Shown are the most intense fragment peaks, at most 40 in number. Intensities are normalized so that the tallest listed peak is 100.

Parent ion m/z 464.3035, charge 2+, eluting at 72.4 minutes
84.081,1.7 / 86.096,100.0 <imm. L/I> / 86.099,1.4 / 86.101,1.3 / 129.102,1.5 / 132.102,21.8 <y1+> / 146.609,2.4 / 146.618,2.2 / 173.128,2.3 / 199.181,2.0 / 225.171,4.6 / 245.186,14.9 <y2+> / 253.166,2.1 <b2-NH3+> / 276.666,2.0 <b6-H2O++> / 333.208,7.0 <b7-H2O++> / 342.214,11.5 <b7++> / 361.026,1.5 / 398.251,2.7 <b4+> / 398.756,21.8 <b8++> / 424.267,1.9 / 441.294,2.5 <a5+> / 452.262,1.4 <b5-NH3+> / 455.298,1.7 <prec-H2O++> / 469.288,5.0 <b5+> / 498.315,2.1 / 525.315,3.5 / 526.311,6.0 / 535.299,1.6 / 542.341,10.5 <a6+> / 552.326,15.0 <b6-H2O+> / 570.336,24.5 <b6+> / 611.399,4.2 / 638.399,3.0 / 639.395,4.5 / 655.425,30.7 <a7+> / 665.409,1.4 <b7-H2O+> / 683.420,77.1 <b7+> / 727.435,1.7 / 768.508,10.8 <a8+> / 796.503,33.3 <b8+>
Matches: {"RLAGATLLI": 0.99}
Modifications: none
Molecular formula: C42H78N12O11
Theoretical neutral mass: 926.5913 Da
Error: +1.2 ppm
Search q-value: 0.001
From protein: ADP-ribosylation factor-like protein 2 (ARL2, P36404)
Organism: Homo sapiens
Precursor neutral mass: 926.592 Da
Order not shown by the fragments: R1-G4

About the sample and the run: The sample under study is from Homo sapiens. Recorded for this sample: run type: fraction series; strain: SK-N-MC expressing HLA-A*02:01; material: cells; health: Ewing sarcoma; treatment: interferon gamma; dose: 100 IU/mL; time: 24 h; extract: HLA class I peptides (bb7.2 immunoprecipitation); fraction: 7. The peptides went into the measurement without being digested by a protease. These are HCD spectra acquired on Orbitrap Fusion.